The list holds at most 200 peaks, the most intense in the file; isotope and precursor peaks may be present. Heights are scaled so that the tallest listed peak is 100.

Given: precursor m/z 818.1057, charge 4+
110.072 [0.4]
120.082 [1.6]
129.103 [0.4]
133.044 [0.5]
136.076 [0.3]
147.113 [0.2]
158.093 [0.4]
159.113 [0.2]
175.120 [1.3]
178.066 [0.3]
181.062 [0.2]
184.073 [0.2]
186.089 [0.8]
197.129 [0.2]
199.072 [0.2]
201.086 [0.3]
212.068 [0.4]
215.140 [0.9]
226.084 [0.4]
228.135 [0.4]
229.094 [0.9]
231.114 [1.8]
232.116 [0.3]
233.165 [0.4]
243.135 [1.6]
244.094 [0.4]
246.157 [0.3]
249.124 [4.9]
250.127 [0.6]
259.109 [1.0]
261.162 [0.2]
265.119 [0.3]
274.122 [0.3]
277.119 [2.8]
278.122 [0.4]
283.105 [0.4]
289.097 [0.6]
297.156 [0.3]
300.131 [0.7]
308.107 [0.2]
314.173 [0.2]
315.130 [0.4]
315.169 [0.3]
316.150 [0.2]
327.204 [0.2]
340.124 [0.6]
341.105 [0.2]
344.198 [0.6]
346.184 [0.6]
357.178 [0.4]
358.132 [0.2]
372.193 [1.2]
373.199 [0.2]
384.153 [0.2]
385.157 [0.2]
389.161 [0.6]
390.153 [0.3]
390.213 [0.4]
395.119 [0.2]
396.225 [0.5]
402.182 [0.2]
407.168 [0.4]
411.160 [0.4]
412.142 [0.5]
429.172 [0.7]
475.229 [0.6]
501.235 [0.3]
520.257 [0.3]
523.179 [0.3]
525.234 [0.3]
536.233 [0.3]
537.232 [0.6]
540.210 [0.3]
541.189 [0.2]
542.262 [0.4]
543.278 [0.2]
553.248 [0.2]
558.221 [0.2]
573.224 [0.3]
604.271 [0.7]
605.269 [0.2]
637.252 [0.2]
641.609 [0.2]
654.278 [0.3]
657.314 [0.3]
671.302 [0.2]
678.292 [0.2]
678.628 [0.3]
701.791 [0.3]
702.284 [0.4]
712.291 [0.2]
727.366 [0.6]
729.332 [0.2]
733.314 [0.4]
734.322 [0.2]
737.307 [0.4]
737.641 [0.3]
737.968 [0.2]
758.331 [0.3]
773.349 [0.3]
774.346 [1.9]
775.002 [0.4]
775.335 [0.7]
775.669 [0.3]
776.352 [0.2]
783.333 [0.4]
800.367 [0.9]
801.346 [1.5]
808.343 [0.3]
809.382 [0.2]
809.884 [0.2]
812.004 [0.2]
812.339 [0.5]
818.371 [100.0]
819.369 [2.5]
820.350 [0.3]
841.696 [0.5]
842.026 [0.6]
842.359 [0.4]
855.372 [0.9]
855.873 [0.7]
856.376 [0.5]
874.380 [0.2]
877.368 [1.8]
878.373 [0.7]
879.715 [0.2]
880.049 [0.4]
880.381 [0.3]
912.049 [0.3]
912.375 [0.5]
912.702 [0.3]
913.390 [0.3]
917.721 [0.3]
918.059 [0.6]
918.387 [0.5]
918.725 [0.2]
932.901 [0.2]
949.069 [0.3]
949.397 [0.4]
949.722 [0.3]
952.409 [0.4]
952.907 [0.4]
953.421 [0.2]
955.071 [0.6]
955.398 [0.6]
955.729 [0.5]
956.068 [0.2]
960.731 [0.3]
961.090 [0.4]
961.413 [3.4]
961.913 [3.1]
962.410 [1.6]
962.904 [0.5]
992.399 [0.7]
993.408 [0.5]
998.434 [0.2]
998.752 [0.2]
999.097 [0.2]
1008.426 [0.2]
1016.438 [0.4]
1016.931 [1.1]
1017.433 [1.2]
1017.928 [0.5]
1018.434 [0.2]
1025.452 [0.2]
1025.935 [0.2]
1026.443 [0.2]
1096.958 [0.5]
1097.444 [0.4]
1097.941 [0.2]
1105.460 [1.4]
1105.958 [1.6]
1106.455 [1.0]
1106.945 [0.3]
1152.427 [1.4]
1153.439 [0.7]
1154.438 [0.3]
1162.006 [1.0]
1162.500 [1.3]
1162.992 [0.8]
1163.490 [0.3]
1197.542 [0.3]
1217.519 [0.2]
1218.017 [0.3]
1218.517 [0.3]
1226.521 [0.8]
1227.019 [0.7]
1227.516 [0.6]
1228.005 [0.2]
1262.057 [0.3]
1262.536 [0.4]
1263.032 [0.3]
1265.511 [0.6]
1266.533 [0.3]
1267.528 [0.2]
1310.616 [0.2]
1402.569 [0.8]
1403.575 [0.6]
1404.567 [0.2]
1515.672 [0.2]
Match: EFLENNAELC[+57.0215]QPDH[+57.0215]IHIC[+57.0215]DGSEEENGR
Confidence: 90%
Modifications: carbamidomethylation on C10, carbamidomethylation on H14 and carbamidomethylation on C18; Elemental formula: C133H201N41O52S2; Error: +4.6 ppm; Intensity explained: 35%; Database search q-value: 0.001; From protein: Phosphoenolpyruvate carboxykinase, cytosolic [GTP] (PCK1, P35558); Position in protein: 29-55; Protein's organism: Homo sapiens; Residues whose order the peaks leave open: E1-F2, C10-Q11, P12-D13, N25-G26
Peaks accounted for: 110.072 = immonium H | 120.082 = immonium F | 133.044 = immonium C(cam) | 158.093 = y1-NH3+ | 175.120 = y1+ | 186.089 = internal NA | 215.140 = internal LE-CO | 226.084 = internal EN-H2O | 229.094 = internal NN | 233.165 = internal FL-CO | 243.135 = internal LE | 244.094 = internal EN | 249.124 = a2+ | 250.127 = a2+ M+1 | 259.109 = b2-H2O+ | 261.162 = internal FL | 274.122 = internal LC[+57.0215] | 277.119 = b2+ | 278.122 = b2+ M+1 | 289.097 = internal C[+57.0215]Q | 300.131 = internal NNA | 314.173 = internal AEL | 315.130 = internal NAE | 346.184 = y3+ | 357.178 = internal LEN | 372.193 = b3-H2O+ | 373.199 = b3-H2O+ M+1 | 402.182 = internal LC[+57.0215]Q | 407.168 = internal PDH[+57.0215] | 429.172 = internal ENNA | 475.229 = y4+ | 501.235 = b4-H2O+ | 520.257 = internal PDH[+57.0215]I | 604.271 = y5+ | 605.269 = y5+ M+1 | 657.314 = internal PDH[+57.0215]IH | 701.791 = y12++ | 733.314 = y6+ | 734.322 = y6+ M+1 | 737.307 = y18+++ | 737.641 = y18+++ M+1 | 758.331 = y13++ | 775.002 = y19+++ | 775.335 = y19+++ M+1 | 775.669 = y19+++ M+2 | 800.367 = b7-H2O+ | 801.346 = b7-NH3+ | 820.350 = y7+ | 841.696 = y21+++ | 842.026 = y21+++ M+1 | 842.359 = y21+++ M+2 | 855.372 = y14++ | 855.873 = y14++ M+1 | 856.376 = y14++ M+2 | 877.368 = y8+ | 878.373 = y8+ M+1 | 879.715 = y22+++ | 880.049 = y22+++ M+1 | 880.381 = y22+++ M+2 | 917.721 = y23+++ | 918.059 = y23+++ M+1 | 918.387 = y23+++ M+2 | 918.725 = y23+++ M+3 | 952.409 = y16-H2O++ | 952.907 = y16-H2O++ M+1 | 960.731 = y24+++ | 961.413 = y16++ | 961.913 = y16++ M+1 | 962.410 = y16++ M+2 | 962.904 = y16++ M+3 | 992.399 = y9+ | 993.408 = y9+ M+1 | 998.434 = y25+++ | 1016.438 = y17-H2O++ | 1016.931 = y17-NH3++ | 1017.433 = y17-NH3++ M+1 | 1017.928 = y17-NH3++ M+2 | 1018.434 = y17-NH3++ M+3 | 1105.460 = y18++ | 1105.958 = y18++ M+1 | 1106.455 = y18++ M+2 | 1152.427 = y10+ | 1153.439 = y10+ M+1 | 1154.438 = y10+ M+2 | 1162.006 = y19++ | 1162.500 = y19++ M+1 | 1162.992 = y19++ M+2 | 1163.490 = y19++ M+3 | 1217.519 = y20-H2O++ | 1218.017 = y20-H2O++ M+1 | 1218.517 = y20-H2O++ M+2 | 1226.521 = y20++ | 1227.019 = y20++ M+1 | 1227.516 = y20++ M+2 | 1265.511 = y11+ | 1402.569 = y12+ | 1403.575 = y12+ M+1 | 1404.567 = y12+ M+2

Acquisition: The sample originates from Homo sapiens. Protease used: trypsin. Mass spectrometer Q Exactive, fragmentation HCD.